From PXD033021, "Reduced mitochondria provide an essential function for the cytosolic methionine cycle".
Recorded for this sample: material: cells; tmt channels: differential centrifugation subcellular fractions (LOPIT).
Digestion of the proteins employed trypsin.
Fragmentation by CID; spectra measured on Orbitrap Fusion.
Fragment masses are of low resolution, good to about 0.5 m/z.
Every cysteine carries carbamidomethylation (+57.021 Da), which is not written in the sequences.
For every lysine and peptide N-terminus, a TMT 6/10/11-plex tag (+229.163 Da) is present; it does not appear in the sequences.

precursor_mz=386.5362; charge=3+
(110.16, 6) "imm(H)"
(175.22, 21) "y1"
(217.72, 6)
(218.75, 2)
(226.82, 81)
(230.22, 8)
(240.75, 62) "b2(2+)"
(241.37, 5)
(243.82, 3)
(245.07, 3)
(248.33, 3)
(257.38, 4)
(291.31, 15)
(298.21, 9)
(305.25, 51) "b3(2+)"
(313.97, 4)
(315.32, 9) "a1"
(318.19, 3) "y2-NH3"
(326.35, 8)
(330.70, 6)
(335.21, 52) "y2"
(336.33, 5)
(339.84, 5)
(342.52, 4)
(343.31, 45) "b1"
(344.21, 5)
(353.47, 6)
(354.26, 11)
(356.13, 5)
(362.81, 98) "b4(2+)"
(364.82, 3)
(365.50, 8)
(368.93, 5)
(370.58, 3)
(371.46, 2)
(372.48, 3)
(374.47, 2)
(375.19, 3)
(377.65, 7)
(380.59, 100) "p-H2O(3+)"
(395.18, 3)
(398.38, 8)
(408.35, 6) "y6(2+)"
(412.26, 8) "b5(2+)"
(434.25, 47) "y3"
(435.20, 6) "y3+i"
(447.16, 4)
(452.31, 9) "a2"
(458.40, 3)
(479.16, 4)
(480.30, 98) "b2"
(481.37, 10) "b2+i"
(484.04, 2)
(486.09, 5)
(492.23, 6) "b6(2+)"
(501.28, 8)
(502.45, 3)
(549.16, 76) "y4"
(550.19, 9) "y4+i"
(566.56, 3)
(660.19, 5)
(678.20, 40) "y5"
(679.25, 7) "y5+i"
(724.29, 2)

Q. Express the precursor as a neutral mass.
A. 1156.587 Da, obtained as 3 × (m/z − 1.00728).

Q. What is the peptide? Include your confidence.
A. LHEDVCR
Probability correct: 0.99

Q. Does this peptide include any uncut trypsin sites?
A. No site was missed.

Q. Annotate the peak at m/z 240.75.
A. m/z 240.75, ion b2(2+), the first 2 residues (LH), charge 2+.

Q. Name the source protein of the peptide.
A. Adaptor protein complex 4 (AP-4) (PAPYR_6180, A0ABQ8UIF9), residues 280 to 286.

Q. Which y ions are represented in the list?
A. y1, y2, y3, y4, y5 and y6.